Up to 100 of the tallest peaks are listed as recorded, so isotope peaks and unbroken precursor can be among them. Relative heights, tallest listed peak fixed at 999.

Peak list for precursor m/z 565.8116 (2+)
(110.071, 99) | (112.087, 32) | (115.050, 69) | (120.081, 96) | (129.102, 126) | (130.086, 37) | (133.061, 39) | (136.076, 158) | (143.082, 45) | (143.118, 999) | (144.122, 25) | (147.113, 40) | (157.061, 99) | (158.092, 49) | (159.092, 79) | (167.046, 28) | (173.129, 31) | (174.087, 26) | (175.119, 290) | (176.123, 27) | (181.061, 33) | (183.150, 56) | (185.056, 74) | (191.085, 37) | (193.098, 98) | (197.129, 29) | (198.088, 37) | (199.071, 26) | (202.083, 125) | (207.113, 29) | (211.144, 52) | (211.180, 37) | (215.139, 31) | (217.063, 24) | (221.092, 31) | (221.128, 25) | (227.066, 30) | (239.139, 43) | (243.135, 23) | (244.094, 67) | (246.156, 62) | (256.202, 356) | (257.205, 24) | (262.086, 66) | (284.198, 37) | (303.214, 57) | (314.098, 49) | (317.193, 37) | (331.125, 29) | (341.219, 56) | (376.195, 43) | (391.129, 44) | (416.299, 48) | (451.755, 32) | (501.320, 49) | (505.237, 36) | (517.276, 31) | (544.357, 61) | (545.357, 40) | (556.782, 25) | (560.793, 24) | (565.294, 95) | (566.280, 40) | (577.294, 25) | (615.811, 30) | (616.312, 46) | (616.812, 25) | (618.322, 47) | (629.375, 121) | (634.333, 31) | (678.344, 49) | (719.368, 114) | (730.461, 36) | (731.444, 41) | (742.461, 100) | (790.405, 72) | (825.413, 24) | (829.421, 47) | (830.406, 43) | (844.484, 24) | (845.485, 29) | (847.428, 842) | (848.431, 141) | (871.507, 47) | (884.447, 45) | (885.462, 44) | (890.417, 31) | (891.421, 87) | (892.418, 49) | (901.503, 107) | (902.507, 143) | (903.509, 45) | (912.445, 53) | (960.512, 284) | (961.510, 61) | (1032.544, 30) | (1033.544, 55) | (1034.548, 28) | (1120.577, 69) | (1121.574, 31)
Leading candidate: [Carbamidomethyl]-ILGATIENSR
Estimated probability: 0.80
Precursor neutral mass: 1129.609 Da
Peak identities:
112.09: immonium R-NH3
143.12: a1
144.12: a1 iso1
158.09: y1-NH3
174.09: int. NS-CO
175.12: y1
176.12: y1 iso1
197.13: int. TI-H2O
202.08: int. NS
215.14: int. TI
243.14: int. IE
244.09: int. EN
256.20: a2
257.21: a2 iso1
284.20: b2
331.13: int. ENS
341.22: b3
376.20: y3
505.24: y4
618.32: y5
719.37: y6
790.41: y7
829.42: y8-H2O
830.41: y8-NH3
847.43: y8
848.43: y8 iso1
960.51: y9
961.51: y9 iso1

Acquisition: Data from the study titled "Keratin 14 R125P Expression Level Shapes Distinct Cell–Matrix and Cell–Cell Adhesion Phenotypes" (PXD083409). The sample was taken from Homo sapiens. Conditions of this sample: material: integrin adhesion complexes from keratinocytes; time: 72 h culture; extract: DTBP-crosslinked integrin adhesion complex isolation, in-gel trypsin digestion. Enzyme: trypsin. Acquisition instrument: Q Exactive HF.